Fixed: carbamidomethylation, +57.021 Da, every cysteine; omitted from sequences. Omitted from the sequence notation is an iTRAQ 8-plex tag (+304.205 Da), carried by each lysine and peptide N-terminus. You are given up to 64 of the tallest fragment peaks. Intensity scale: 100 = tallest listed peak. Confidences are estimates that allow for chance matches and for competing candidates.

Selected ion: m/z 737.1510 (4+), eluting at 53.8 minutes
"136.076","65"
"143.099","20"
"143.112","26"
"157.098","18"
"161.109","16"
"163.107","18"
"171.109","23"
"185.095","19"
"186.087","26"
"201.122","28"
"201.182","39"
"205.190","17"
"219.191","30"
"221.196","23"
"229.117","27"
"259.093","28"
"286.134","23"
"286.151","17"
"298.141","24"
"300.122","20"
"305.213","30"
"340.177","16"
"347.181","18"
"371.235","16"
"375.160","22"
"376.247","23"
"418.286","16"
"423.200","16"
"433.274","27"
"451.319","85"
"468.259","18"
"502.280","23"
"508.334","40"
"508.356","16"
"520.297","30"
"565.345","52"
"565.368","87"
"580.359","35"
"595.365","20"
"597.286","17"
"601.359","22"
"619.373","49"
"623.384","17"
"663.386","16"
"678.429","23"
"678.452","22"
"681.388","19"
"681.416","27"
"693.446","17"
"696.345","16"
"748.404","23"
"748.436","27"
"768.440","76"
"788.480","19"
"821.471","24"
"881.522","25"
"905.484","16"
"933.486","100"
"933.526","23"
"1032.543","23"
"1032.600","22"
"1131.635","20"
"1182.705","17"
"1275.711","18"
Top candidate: AGSVEGQVVEMGLTTTSLLSTEK
Probability correct: 0.99
Chemical formula: C112[13C]14H217N31[15N]2O44S; Theoretical neutral mass: 2944.5888 Da; Precursor error: -4.7 ppm
Assignments:
* 305.213 = tag ion
* 376.247 = b1
* 433.274 = b2
* 451.319 = y1
* 520.297 = b3
* 580.359 = y2
* 601.359 = b4-H2O
* 619.373 = b4
* 663.386 = y3-H2O
* 681.416 = y3
* 748.404 = b5
* 768.440 = y4
* 881.522 = y5
* 933.486 = b7
* 1032.543 = b8
* 1131.635 = b9
* 1182.705 = y8

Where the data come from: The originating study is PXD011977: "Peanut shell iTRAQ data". The origin of the sample is Arachis hypogaea. Recorded for this sample: run type: fraction series; material: shell; extract: high-pH reversed-phase peptide fraction; itraq channels: mixed treatment conditions. Proteins were proteolysed with trypsin. Note that the instrument was TripleTOF 5600.